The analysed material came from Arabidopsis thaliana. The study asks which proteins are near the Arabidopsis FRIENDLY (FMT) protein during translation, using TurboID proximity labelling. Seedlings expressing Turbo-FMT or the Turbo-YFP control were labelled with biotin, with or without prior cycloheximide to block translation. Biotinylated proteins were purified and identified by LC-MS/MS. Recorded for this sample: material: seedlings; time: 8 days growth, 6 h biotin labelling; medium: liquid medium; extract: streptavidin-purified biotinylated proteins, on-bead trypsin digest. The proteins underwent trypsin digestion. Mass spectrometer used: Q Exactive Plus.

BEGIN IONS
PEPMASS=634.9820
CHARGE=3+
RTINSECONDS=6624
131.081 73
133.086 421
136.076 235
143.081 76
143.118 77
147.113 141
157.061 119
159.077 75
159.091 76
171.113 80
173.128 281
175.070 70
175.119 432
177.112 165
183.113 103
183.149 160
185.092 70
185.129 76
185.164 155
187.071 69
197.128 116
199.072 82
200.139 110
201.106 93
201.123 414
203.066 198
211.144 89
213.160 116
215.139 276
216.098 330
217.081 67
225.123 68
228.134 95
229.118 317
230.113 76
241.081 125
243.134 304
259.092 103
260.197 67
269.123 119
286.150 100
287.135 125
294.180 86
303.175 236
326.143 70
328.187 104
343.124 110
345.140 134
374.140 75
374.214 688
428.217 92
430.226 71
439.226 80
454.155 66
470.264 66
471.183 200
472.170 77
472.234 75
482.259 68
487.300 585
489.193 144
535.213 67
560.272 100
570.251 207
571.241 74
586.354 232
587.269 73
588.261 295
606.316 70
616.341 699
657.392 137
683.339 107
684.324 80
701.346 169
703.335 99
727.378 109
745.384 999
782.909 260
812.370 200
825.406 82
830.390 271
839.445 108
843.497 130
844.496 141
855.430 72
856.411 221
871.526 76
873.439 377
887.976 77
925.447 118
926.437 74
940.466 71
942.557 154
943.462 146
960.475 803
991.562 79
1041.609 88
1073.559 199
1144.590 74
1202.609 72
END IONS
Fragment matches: 175.119 y1 +R, 303.175 y2 +Q, 374.214 y3 +A, 487.300 y4 +L, 616.341 y5 +E, 745.384 y6 +E, 873.439 y7 +Q, 960.475 y8 +S, 1073.559 y9 +I, 1202.609 y10 +E, 203.066 b2 +SD, 489.193 b5 +GTQ, 588.261 b6 +V, 701.346 b7 +L, 830.390 b8 +E, 286.150 y2-NH3, 727.378 y6-H2O, 855.430 y7-H2O, 856.411 y7-NH3, 428.217 y7-H2O^2, 343.124 b4-H2O, 471.183 b5-H2O, 472.170 b5-NH3, 570.251 b6-H2O, 571.241 b6-NH3, 683.339 b7-H2O, 684.324 b7-NH3, 175.070 a2, 131.081 GT-CO internal, 159.077 GT internal, 173.128 IS-CO internal, 183.113 IS-H2O internal, 185.129 LA internal, 185.164 VL-CO internal, 200.139 QV-CO internal, 201.123 IS internal, 213.160 VL internal, 215.139 LE-CO internal, 216.098 SQ internal, 225.123 LE-H2O internal, 228.134 QV internal, 230.113 TQ internal, 241.081 EE-H2O internal, 243.134 LE internal, 259.092 EE internal, 269.123 GTQ-H2O internal, 287.135 GTQ internal, 345.140 SQE internal, 470.264 QVLE internal
Best match: SDGTQVLEISQEELAQR
Chance of being right: 0.99
Error: -4.7 ppm
Share of listed intensity explained: 65%
Bonds covered: 13 of 16
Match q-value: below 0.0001
Order not shown by the fragments: S1-D2, G3-Q5